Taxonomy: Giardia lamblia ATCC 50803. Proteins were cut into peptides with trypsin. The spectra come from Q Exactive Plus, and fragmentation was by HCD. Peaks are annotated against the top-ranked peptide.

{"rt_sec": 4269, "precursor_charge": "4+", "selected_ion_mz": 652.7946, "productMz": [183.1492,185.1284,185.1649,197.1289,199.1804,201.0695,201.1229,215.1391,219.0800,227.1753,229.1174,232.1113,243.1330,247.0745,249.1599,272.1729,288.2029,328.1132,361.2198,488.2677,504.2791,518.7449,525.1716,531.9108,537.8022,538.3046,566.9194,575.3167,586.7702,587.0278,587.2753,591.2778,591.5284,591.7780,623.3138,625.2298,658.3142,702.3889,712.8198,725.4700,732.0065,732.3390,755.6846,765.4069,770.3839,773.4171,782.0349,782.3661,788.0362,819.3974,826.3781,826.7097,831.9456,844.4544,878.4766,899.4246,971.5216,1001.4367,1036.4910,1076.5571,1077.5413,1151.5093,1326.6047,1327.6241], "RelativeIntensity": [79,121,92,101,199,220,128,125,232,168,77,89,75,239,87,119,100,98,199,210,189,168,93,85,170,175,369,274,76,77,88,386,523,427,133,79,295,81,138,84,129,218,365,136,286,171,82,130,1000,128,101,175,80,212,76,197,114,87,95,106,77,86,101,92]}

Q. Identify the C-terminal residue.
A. Arginine (R)

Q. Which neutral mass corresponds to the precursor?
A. 2607.149 Da = 4 × (m/z − 1.00728).

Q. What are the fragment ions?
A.
mz,ion
361.2198,y3 +SVR
623.3138,y5 +FD
770.3839,y6 +F
899.4246,y7 +E
1036.4910,y8 +H
518.7449,y8²⁺
1151.5093,y9 +D
712.8198,y11²⁺ +C[Carbamidomethyl]L
732.0065,y18³⁺
755.6846,y19³⁺ +A
788.0362,y20³⁺ +P
591.2778,y20⁴⁺
826.3781,y21³⁺ +D
247.0745,b2 +MD
219.0800,a2
591.5284,y20⁴⁺+i
591.7780,y20⁴⁺+2i
732.3390,y18³⁺+i
826.7097,y21³⁺+i

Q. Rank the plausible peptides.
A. MDPAERPSATQC[Carbamidomethyl]LDHEFFDSVR
Probability correct: 99%